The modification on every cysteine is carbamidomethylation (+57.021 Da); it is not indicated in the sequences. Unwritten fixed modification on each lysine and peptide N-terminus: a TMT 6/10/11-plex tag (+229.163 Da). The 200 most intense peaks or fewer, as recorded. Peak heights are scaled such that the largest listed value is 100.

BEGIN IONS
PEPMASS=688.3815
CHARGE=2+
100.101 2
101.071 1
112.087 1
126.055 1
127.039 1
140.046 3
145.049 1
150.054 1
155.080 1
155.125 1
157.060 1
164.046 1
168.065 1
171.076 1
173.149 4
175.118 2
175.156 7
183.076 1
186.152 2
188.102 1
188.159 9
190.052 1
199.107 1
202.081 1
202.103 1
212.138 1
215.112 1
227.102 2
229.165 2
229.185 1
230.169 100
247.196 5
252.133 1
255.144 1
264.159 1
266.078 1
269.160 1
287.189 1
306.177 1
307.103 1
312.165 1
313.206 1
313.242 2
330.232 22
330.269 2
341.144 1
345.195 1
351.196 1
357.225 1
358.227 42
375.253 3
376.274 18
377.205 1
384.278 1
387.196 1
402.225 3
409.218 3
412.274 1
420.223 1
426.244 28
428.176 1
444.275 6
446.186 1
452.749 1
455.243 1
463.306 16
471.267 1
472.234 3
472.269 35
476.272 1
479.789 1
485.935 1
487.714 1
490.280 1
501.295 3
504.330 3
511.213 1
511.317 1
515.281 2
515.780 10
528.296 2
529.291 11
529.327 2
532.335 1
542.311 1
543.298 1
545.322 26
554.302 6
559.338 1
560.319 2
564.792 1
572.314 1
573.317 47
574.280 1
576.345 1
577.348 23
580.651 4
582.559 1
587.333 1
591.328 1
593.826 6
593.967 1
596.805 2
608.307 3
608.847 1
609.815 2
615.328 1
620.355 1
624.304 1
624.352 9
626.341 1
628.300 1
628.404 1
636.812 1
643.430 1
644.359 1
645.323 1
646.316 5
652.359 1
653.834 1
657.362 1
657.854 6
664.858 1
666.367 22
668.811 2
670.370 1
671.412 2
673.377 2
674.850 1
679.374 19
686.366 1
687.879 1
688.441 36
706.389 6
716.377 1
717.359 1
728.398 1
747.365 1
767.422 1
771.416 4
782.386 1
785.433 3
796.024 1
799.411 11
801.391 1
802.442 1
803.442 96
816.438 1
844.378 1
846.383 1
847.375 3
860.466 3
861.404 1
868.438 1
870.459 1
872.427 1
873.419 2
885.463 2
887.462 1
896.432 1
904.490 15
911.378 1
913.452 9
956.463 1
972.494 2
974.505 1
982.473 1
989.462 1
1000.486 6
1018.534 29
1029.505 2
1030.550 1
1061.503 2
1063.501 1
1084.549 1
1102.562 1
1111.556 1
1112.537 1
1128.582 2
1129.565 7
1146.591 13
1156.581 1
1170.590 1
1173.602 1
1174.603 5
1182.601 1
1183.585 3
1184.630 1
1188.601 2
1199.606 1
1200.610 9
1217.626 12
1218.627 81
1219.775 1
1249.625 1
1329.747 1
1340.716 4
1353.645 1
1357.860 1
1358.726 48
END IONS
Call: QNTPENSK
Confidence in the match: 0.99
Modifications: only the fixed ones | Elemental formula: C52[13C]8H100N14[15N]2O20 | Monoisotopic mass: 1374.7509 Da | Share of listed intensity explained: 53% | Cleavages seen: 7 of 7 | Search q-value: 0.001 | From protein: Dolichyl-diphosphooligosaccharide--protein glycosyltransferase subunit STT3A (NEMVEDRAFT_v1g180767, A7RQD2) | Protein positions: 524-531 | Neutral mass: 1374.748 Da | Residues whose order the peaks leave open: none
What each peak is:
- Imm-Q, 101.071
- internal TP, 199.107
- internal NS, 202.081
- internal PE, 227.102
- cleaved tag, 230.169
- a1, 330.232
- internal PEN, 341.144
- b1, 358.227
- y1, 376.274
- y5++, 402.225
- internal PENS, 428.176
- a2, 444.275
- y6++, 452.749
- b2-NH3, 455.243
- y2, 463.306
- b2, 472.269
- a3, 545.322
- y3-H2O, 559.338
- y3-NH3, 560.319
- b3, 573.317
- y3, 577.348
- b4-H2O, 652.359
- b4, 670.370
- precursor-H2O++, 679.374
- y4, 706.389
- a5, 771.416
- b5-NH3, 782.386
- y5-H2O, 785.433
- b5, 799.411
- y5, 803.442
- a6, 885.463
- y6-NH3, 887.462
- b6-NH3, 896.432
- y6, 904.490
- b6, 913.452
- a7, 972.494
- b7-H2O, 982.473
- b7, 1000.486
- y7, 1018.534

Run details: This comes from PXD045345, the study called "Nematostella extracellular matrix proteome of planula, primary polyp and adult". Species: Nematostella vectensis. Conditions of this sample: material: decellularized mesoglea (extracellular matrix). Proteins were proteolysed with trypsin. The instrument used was Q Exactive.